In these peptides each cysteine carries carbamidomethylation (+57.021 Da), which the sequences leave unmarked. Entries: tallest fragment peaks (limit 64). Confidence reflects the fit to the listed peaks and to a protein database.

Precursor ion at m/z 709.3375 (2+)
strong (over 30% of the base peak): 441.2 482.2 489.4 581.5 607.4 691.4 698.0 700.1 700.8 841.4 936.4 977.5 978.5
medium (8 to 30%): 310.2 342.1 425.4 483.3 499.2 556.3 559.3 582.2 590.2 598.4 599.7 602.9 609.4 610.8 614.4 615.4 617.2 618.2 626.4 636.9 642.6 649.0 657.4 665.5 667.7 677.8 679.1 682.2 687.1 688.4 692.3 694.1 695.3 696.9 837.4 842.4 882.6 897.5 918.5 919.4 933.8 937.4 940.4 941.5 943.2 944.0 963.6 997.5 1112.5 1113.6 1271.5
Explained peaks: 310.2 (y2 +YK), 482.2 (y4 +GD), 581.5 (y5 +V), 841.4 (y7 +M[Oxidation]L), 940.4 (y8 +V), 997.5 (y9 +G), 1112.5 (y10 +D), 607.4 (y11^2+ +T), 837.4 (b8), 936.4 (b9 +V), 1271.5 (b12 +GDY), 559.3 (b6-H2O), 918.5 (b9-H2O), 700.1 (p-H2O^2+), 483.3 (y4 isotope), 919.4 (b9-H2O isotope), 937.4 (b9 isotope), 1113.6 (y10 isotope)
Peptide: GFTDGVM[Oxidation]LVGDYK, near certain
Molecular formula: C63H96N14O21S | Calculated mass: 1416.6595 Da | Precursor mass error: +0.7 ppm | Matched intensity: 35% | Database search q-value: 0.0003 | Protein match: leucine--tRNA ligase (KP509_37G003200, A0A8T2Q5K9) | Residues the ladder does not order: G1-F2, M7-L8, G10-D11

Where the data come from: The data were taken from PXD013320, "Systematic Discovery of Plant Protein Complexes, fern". Taxon: Ceratopteris richardii. Sample conditions: run type: fraction series; material: frond extract; extract: native extract, size exclusion chromatography. Digestion of the proteins employed trypsin. Acquired on Orbitrap Fusion. Fragment tolerance: 0.5 m/z.